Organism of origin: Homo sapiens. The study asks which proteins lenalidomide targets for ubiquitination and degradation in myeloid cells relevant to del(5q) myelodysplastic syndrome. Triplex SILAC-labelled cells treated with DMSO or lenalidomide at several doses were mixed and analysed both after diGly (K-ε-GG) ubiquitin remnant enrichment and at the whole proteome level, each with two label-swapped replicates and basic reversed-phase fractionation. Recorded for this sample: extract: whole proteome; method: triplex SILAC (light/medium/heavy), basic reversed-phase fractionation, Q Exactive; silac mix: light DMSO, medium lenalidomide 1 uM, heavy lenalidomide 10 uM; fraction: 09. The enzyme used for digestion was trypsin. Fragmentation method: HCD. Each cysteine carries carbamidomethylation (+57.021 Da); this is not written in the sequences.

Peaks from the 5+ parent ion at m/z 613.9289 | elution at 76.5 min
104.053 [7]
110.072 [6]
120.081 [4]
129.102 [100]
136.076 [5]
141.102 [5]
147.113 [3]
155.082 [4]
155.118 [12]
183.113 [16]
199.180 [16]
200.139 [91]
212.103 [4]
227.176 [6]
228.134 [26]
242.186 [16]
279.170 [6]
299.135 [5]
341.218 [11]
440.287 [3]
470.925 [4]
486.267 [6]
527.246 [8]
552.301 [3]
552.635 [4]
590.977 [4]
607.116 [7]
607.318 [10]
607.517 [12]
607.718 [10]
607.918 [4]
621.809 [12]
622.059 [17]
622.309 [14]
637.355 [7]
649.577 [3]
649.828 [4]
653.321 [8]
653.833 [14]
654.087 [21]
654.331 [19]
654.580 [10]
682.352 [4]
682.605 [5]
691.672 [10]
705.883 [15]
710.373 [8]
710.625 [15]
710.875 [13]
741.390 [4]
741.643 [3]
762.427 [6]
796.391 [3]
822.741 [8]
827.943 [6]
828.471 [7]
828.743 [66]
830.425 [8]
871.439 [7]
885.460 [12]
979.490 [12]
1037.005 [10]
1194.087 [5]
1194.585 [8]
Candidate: NLILKPGGSLDGMDMLHNFLKREPNQK, 99%
Modified residues: none; Monoisotopic mass: 3064.5950 Da; Matched intensity: 63%; Cleavages seen: 14 of 26; Source protein: Neurolysin, mitochondrial (NLN, Q9BYT8); Protein's organism: Homo sapiens; Measured neutral mass: 3064.608 Da; Order not fixed by the main ion series: N1-L2, G7-L10, G12-M13, N18-E23, P24-Q26
Fragment matches: 104.053 imm. M | 110.072 imm. H | 120.081 imm. F | 129.102 y1-H2O | 147.113 y1 | 155.082 internal PG | 199.180 internal LI-CO | 200.139 a2 | 212.103 internal PN | 227.176 internal LI | 228.134 b2 | 242.186 internal LK | 299.135 internal PGGS | 341.218 b3 | 470.925 y11+++ | 486.267 y4 | 527.246 internal PGGSLD | 552.301 y13+++ | 552.635 y13+++ iso1 | 637.355 y10++ | 691.672 y17+++ | 705.883 y11++ | 762.427 y12++ | 796.391 y21+++ | 827.943 y13++ | 828.743 y22+++ | 871.439 y23+++ | 885.460 y14++ | 979.490 y16++ | 1037.005 y17++ | 1194.087 y21++ | 1194.585 y21++ iso1